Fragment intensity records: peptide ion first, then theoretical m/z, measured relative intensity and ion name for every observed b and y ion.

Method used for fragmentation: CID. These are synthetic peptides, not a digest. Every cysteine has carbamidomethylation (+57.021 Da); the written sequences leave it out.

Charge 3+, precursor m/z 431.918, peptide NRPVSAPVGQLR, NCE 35
```
136.0793;1 = b2 2+
175.1190;1 = y1
208.6344;1 = y3 2+
234.1399;1 = b4 2+
237.1452;1 = y4 2+
271.1513;1 = b2
277.6559;1 = b5 2+
286.6794;1 = y5 2+
288.2030;1 = y2
313.1745;8 = b6 2+
335.2057;100 = y6 2+
361.7008;17 = b7 2+
368.2041;1 = b3
370.7243;5 = y7 2+
411.2350;15 = b8 2+
414.2403;1 = y8 2+
416.2616;3 = y3
467.2725;1 = b4
473.2831;20 = y4
503.7751;1 = b10 2+
512.3009;1 = y10 2+
554.3045;4 = b5
560.3171;1 = b11 2+
572.3515;6 = y5
590.3515;1 = y11 2+
625.3416;41 = b6
669.4042;16 = y6
722.3944;1 = b7
740.4413;1 = y7
821.4628;1 = b8
827.4734;1 = y8
```

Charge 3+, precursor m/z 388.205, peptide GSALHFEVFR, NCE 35
```
145.0608;11 = b2
161.5973;1 = y2 2+
175.1190;1 = y1
211.1315;2 = y3 2+
216.0979;1 = b3
233.6241;1 = b5 2+
307.1583;1 = b6 2+
322.1874;5 = y2
329.1819;1 = b4
349.1870;10 = y5 2+
371.6796;4 = b7 2+
417.7165;9 = y6 2+
421.2138;10 = b8 2+
421.2558;10 = y3
466.2408;1 = b5
474.2585;28 = y7 2+
494.7480;1 = b9 2+
509.7771;100 = y8 2+
550.2984;4 = y4
553.2931;1 = y9 2+
613.3093;1 = b6
697.3668;2 = y5
742.3519;1 = b7
834.4257;1 = y6
841.4203;1 = b8
```

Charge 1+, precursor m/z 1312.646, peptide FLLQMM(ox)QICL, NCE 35
```
374.2438;1 = b3
405.2166;1 = y3
502.3024;2 = b4
533.2752;1 = y4
633.3429;5 = b5
680.3106;8 = y5
780.3783;14 = b6
811.3511;7 = y6
908.4368;29 = b7
939.4097;7 = y7
1021.5209;100 = b8
1052.4938;9 = y8
1165.5778;1 = y9
1181.5515;38 = b9
```

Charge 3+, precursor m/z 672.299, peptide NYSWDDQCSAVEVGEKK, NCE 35
```
231.1396;1 = y4 2+
275.2078;1 = y2
278.1135;8 = b2
345.1951;1 = y6 2+
365.1456;2 = b3
394.7292;1 = y7 2+
404.2504;1 = y3
430.2478;1 = y8 2+
461.2718;1 = y4
473.7638;1 = y9 2+
551.2249;2 = b4
553.7792;1 = y10 2+
560.3402;1 = y5
617.8085;2 = y11 2+
666.2518;1 = b5
675.3219;1 = y12 2+
689.3828;1 = y6
732.8354;13 = y13 2+
781.2787;1 = b6
788.4512;1 = y7
825.8751;33 = y14 2+
859.4883;1 = y8
869.3911;100 = y15 2+
909.3373;1 = b7
934.8914;1 = b16 2+
946.5204;1 = y9
950.9227;1 = y16 2+
1069.3680;1 = b8
1106.5510;1 = y10
1156.4000;1 = b9
1227.4371;1 = b10
1234.6096;1 = y11
1326.5055;1 = b11
```

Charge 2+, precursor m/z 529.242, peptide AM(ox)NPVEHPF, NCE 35
```
166.0863;2 = y1
219.0798;36 = b2
263.1390;15 = y2
265.1239;1 = y4 2+
314.6581;2 = y5 2+
333.1227;29 = b3
363.1845;1 = y6 2+
398.1763;1 = b7 2+
400.1979;19 = y3
420.2060;11 = y7 2+
430.1755;2 = b4
446.7027;9 = b8 2+
493.7237;16 = y8 2+
529.2405;1 = y4
529.2439;1 = b5
628.3090;5 = y5
658.2865;12 = b6
725.3617;82 = y6
795.3454;12 = b7
839.4046;100 = y7
892.3982;1 = b8
986.4400;1 = y8
```

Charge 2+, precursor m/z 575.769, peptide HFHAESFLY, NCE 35
```
182.0812;4 = y1
247.1190;1 = b4 2+
285.1346;1 = b2
295.1652;8 = y2
311.6403;1 = b5 2+
355.1562;2 = b6 2+
422.1935;1 = b3
428.6905;29 = b7 2+
433.7058;1 = y7 2+
442.2336;1 = y3
485.2325;100 = b8 2+
493.2306;4 = b4
507.2400;1 = y8 2+
529.2657;1 = y4
622.2732;4 = b5
658.3083;1 = y5
709.3052;2 = b6
729.3454;1 = y6
856.3737;21 = b7
866.4043;1 = y7
969.4577;12 = b8
1013.4727;1 = y8
```

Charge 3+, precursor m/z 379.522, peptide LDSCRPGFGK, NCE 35
```
147.1128;1 = y1
176.1050;1 = y3 2+
204.1343;1 = y2
229.1183;34 = b2
253.1421;2 = y5 2+
316.1503;2 = b3
316.6447;5 = b5 2+
331.1927;5 = y6 2+
351.2027;1 = y3
365.1711;1 = b6 2+
393.6818;1 = b7 2+
408.2242;1 = y4
411.2080;10 = y7 2+
467.2160;1 = b8 2+
476.1810;1 = b4
495.7267;3 = b9 2+
505.2769;9 = y5
512.2375;100 = y9 2+
632.2820;1 = b5
661.3780;1 = y6
821.4087;1 = y7
```

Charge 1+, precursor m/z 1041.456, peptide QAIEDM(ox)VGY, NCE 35
```
313.1870;1 = b3
338.1711;3 = y3
442.2296;5 = b4
485.2065;7 = y4
557.2566;11 = b5
600.2334;12 = y5
704.2920;26 = b6
729.2760;21 = y6
803.3604;100 = b7
842.3600;45 = y7
860.3818;37 = b8
913.3972;2 = y8
```

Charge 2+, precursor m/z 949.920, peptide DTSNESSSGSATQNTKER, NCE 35
```
304.1139;3 = b3
304.1616;3 = y2
418.1569;2 = b4
533.3042;10 = y4
546.2756;1 = y10 2+
547.1995;8 = b5
589.7916;3 = y11 2+
633.3077;2 = y12 2+
647.3471;24 = y5
676.8237;20 = y13 2+
721.2635;6 = b7
741.3450;9 = y14 2+
775.4057;19 = y6
798.3426;13 = b16 2+
798.3665;13 = y15 2+
808.2955;5 = b8
841.8824;17 = y16 2+
865.3170;1 = b9
876.4534;28 = y7
892.4063;100 = y17 2+
1034.5225;27 = y9
1091.5439;40 = y10
1124.4338;4 = b12
1178.5760;35 = y11
1252.4924;1 = b13
1265.6080;27 = y12
1352.6400;46 = y13
1366.5353;1 = b14
1467.5830;1 = b15
1481.6826;1 = y14
1595.6780;2 = b16
1595.7256;2 = y15
1682.7576;4 = y16
1724.7206;9 = b17
```

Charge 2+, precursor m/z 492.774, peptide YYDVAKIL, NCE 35
```
222.6627;1 = y4 2+
245.1860;8 = y2
272.1969;1 = y5 2+
327.1339;37 = b2
329.7103;1 = y6 2+
370.6843;1 = b6 2+
373.2809;8 = y3
411.2420;1 = y7 2+
427.2263;6 = b7 2+
442.1609;19 = b3
444.3181;24 = y4
541.2293;10 = b4
543.3865;15 = y5
612.2664;10 = b5
658.4134;100 = y6
740.3614;12 = b6
821.4767;5 = y7
853.4454;29 = b7
```

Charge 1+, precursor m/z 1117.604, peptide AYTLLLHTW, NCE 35
```
336.1554;1 = b3
443.2037;21 = y3
449.2395;2 = b4
556.2878;8 = y4
562.3235;9 = b5
669.3719;7 = y5
675.4076;14 = b6
782.4559;8 = y6
812.4665;63 = b7
883.5036;5 = y7
913.5142;100 = b8
1046.5669;1 = y8
```

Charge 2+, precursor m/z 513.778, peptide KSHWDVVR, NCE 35
```
175.1190;12 = y1
216.1343;6 = b2
270.1399;2 = b4 2+
274.1874;3 = y2
327.6534;2 = b5 2+
353.1932;8 = b3
373.2558;31 = y3
377.1876;4 = b6 2+
406.2141;69 = y6 2+
449.7301;100 = y7 2+
488.2827;32 = y4
539.2725;7 = b4
654.2994;21 = b5
674.3621;61 = y5
753.3679;4 = b6
811.4210;33 = y6
852.4363;14 = b7
898.4530;39 = y7
```